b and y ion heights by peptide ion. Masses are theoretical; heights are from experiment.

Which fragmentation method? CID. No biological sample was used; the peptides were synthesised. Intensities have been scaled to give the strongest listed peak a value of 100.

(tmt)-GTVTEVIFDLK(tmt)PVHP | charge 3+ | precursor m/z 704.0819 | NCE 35
	253.130(1%) = y2
	449.251(8%) = y4
	460.300(4%) = y6^2
	487.308(3%) = b3
	517.813(1%) = y7^2
	588.355(1%) = b4
	591.348(10%) = y8^2
	647.890(8%) = y9^2
	717.398(9%) = b5
	806.509(3%) = y5
	816.466(12%) = b6
	831.498(100%) = b11^2
	880.024(3%) = b12^2
	919.593(2%) = y6
	929.551(51%) = b7
	998.088(5%) = b14^2
	1034.620(2%) = y7
	1076.619(1%) = b8
	1181.688(1%) = y8
	1191.646(7%) = b9

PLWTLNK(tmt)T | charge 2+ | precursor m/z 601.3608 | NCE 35
	211.144(6%) = b2
	352.729(2%) = y4^2
	397.223(13%) = b3
	477.323(20%) = y2
	496.292(24%) = y6^2
	498.271(14%) = b4
	541.832(100%) = b7^2
	552.834(2%) = y7^2
	591.366(39%) = y3
	611.355(8%) = b5
	704.450(25%) = y4
	725.398(5%) = b6
	805.498(32%) = y5
	991.577(22%) = y6

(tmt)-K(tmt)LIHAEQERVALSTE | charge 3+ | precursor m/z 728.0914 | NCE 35
	249.108(10%) = y2
	294.218(24%) = b1^2
	350.760(61%) = b2^2
	407.302(89%) = b3^2
	449.224(2%) = y4
	452.740(4%) = y8^2
	475.831(71%) = b4^2
	511.350(43%) = b5^2
	516.770(24%) = y9^2
	520.261(4%) = y5
	575.871(38%) = b6^2
	581.291(2%) = y10^2
	587.428(23%) = b1
	616.810(98%) = y11^2
	619.330(4%) = y6
	639.900(51%) = b7^2
	685.339(72%) = y12^2
	700.512(26%) = b2
	704.422(45%) = b8^2
	775.431(22%) = y7
	782.472(13%) = b9^2
	798.423(4%) = y14^2
	813.596(27%) = b3
	832.006(24%) = b10^2
	867.525(77%) = b11^2
	904.473(16%) = y8
	924.067(100%) = b12^2
	950.655(12%) = b4
	967.583(62%) = b13^2
	1018.107(13%) = b14^2
	1032.532(26%) = y9
	1150.735(2%) = b6
	1161.575(26%) = y10
	1232.612(39%) = y11
	1369.671(38%) = y12
	1407.836(1%) = b8
	1482.755(6%) = y13

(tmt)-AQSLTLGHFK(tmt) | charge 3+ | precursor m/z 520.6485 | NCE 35
	188.642(1%) = y1^2
	301.207(4%) = b1
	330.705(100%) = y3^2
	359.216(50%) = y4^2
	376.276(96%) = y1
	415.758(24%) = y5^2
	429.266(9%) = b2
	466.282(14%) = y6^2
	523.344(16%) = y2
	566.340(4%) = y8^2
	592.835(30%) = b9^2
	629.382(19%) = b4
	630.369(11%) = y9^2
	660.403(30%) = y3
	717.424(37%) = y4
	730.430(38%) = b5
	830.509(5%) = y5
	843.514(27%) = b6
	900.535(78%) = b7
	931.556(3%) = y6

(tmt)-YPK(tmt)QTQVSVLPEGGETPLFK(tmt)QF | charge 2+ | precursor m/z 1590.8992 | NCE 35
	651.403(17%) = y3
	798.471(26%) = y4
	847.544(6%) = b3
	911.555(15%) = y5
	943.543(1%) = b13^2
	972.054(2%) = b14^2
	975.603(17%) = b4
	1008.608(75%) = y6
	1053.078(2%) = y17^2
	1076.651(13%) = b5
	1109.656(34%) = y7
	1192.167(1%) = b18^2
	1204.709(52%) = b6
	1238.698(5%) = y8
	1265.702(2%) = b19^2
	1295.720(12%) = y9
	1303.777(49%) = b7
	1352.741(69%) = y10
	1390.809(34%) = b8
	1394.786(100%) = y21^2
	1444.330(24%) = b20^2
	1481.784(6%) = y11
	1489.878(76%) = b9
	1508.360(44%) = b21^2
	1578.837(31%) = y12
	1602.962(50%) = b10
	1691.921(49%) = y13
	1700.015(2%) = b11
	1790.989(8%) = y14
	1829.057(27%) = b12
	1878.021(38%) = y15
	1886.079(6%) = b13
	1943.100(2%) = b14
	1977.089(7%) = y16

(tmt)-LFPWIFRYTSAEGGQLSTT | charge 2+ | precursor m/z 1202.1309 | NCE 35
	343.254(7%) = b1
	421.229(1%) = y4
	490.323(23%) = b2
	549.288(1%) = y5
	587.375(4%) = b3
	606.309(1%) = y6
	663.331(2%) = y7
	685.831(3%) = y13^2
	727.413(3%) = b9^2
	759.365(3%) = y14^2
	770.929(100%) = b10^2
	773.455(12%) = b4
	792.373(5%) = y8
	806.448(4%) = b11^2
	815.907(4%) = y15^2
	863.411(4%) = y9
	870.969(22%) = b12^2
	886.539(14%) = b5
	899.480(12%) = b13^2
	908.947(8%) = y16^2
	927.991(11%) = b14^2
	950.443(7%) = y10
	957.473(8%) = y17^2
	992.020(82%) = b15^2
	1033.607(10%) = b6
	1048.562(50%) = b16^2
	1051.490(8%) = y11
	1092.078(46%) = b17^2
	1142.602(29%) = b18^2
	1189.708(3%) = b7
	1214.554(2%) = y12
	1352.772(5%) = b8
	1370.655(7%) = y13
	1453.819(8%) = b9
	1517.723(11%) = y14
	1540.851(5%) = b10
	1611.889(9%) = b11
	1630.807(5%) = y15
	1740.931(11%) = b12
	1797.953(3%) = b13
	1816.886(2%) = y16
	1854.974(3%) = b14
	1913.939(27%) = y17
	1983.033(3%) = b15

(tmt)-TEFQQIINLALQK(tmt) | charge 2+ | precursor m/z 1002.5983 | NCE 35
	331.218(25%) = b1
	376.276(100%) = y1
	460.260(25%) = b2
	504.334(25%) = y2
	617.418(50%) = y3
	688.456(50%) = y4
	735.387(50%) = b4
	801.540(50%) = y5
	863.446(75%) = b5
	915.582(50%) = y6
	976.530(75%) = b6
	1028.667(50%) = y7
	1089.614(25%) = b7
	1141.751(25%) = y8
	1203.657(25%) = b8
	1269.809(50%) = y9
	1316.741(25%) = b9

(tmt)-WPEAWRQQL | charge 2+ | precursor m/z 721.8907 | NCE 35
	388.219(15%) = y3
	416.250(40%) = b1
	514.270(2%) = y8^2
	528.285(9%) = b6^2
	544.320(3%) = y4
	592.314(4%) = b7^2
	642.345(23%) = b3
	656.343(23%) = b8^2
	730.399(3%) = y5
	801.437(20%) = y6
	899.461(8%) = b5
	930.479(3%) = y7
	1027.532(100%) = y8
	1055.562(3%) = b6

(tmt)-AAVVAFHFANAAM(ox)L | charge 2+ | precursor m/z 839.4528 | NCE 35
	279.137(2%) = y2
	301.207(4%) = b1
	350.174(2%) = y3
	372.244(3%) = b2
	463.276(9%) = b7^2
	471.313(6%) = b3
	535.254(2%) = y5
	536.811(10%) = b8^2
	570.381(9%) = b4
	572.329(14%) = b9^2
	606.292(4%) = y6
	629.351(30%) = b10^2
	641.418(12%) = b5
	653.834(3%) = y12^2
	664.869(75%) = b11^2
	689.353(2%) = y13^2
	700.388(100%) = b12^2
	753.360(10%) = y7
	773.906(80%) = b13^2
	788.487(25%) = b6
	890.419(7%) = y8
	925.546(16%) = b7
	1037.487(3%) = y9
	1072.614(11%) = b8
	1108.524(5%) = y10
	1143.651(13%) = b9
	1207.593(4%) = y11
	1257.694(3%) = b10
	1328.731(3%) = b11
	1399.768(4%) = b12

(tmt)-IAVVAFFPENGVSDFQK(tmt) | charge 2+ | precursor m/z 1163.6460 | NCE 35
	343.254(3%) = b1
	376.276(4%) = y1
	414.291(15%) = b2
	504.334(2%) = y2
	513.360(28%) = b3
	612.428(34%) = b4
	651.403(24%) = y3
	683.465(48%) = b5
	748.883(2%) = y11^2
	766.430(4%) = y4
	830.534(54%) = b6
	853.462(11%) = y5
	952.530(2%) = y6
	977.602(65%) = b7
	1009.552(9%) = y7
	1123.594(10%) = y8
	1203.698(3%) = b9
	1252.637(4%) = y9
	1317.740(3%) = b10
	1349.690(100%) = y10
	1374.762(1%) = b11
	1473.830(4%) = b12
	1496.758(45%) = y11
	1560.862(1%) = b13
	1643.827(27%) = y12
	1675.889(12%) = b14
	1714.864(28%) = y13
	1813.932(14%) = y14
	1822.958(2%) = b15
	1913.001(4%) = y15
	1951.016(3%) = b16
	1984.038(6%) = y16

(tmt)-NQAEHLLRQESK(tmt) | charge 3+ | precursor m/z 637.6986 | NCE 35
	344.213(5%) = b1
	376.276(8%) = y1
	405.209(31%) = b5^2
	438.759(5%) = y5^2
	461.751(18%) = b6^2
	463.308(31%) = y2
	472.272(9%) = b2
	495.301(5%) = y6^2
	518.293(8%) = b7^2
	543.309(8%) = b3
	551.843(5%) = y7^2
	592.350(8%) = y3
	596.343(31%) = b8^2
	620.372(100%) = y8^2
	660.373(4%) = b9^2
	672.351(42%) = b4
	684.893(8%) = y9^2
	720.409(29%) = y4
	724.894(31%) = b10^2
	768.410(5%) = b11^2
	784.441(12%) = y11^2
	809.410(6%) = b5
	922.494(4%) = b6
	1035.578(3%) = b7
	1102.678(1%) = y7

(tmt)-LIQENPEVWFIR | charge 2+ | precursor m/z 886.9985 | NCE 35
	288.203(2%) = y2
	343.254(76%) = b1
	435.271(20%) = y3
	456.338(78%) = b2
	473.761(12%) = y7^2
	584.397(55%) = b3
	595.304(2%) = y9^2
	621.351(45%) = y4
	659.333(6%) = y10^2
	713.440(85%) = b4
	715.875(15%) = y11^2
	720.419(82%) = y5
	827.482(100%) = b5
	849.462(12%) = y6
	924.535(6%) = b6
	946.515(76%) = y7
	1053.578(76%) = b7
	1060.557(51%) = y8
	1152.646(43%) = b8
	1189.600(40%) = y9
	1317.659(38%) = y10
	1338.725(15%) = b9
	1430.743(35%) = y11
	1485.794(6%) = b10
	1598.878(13%) = b11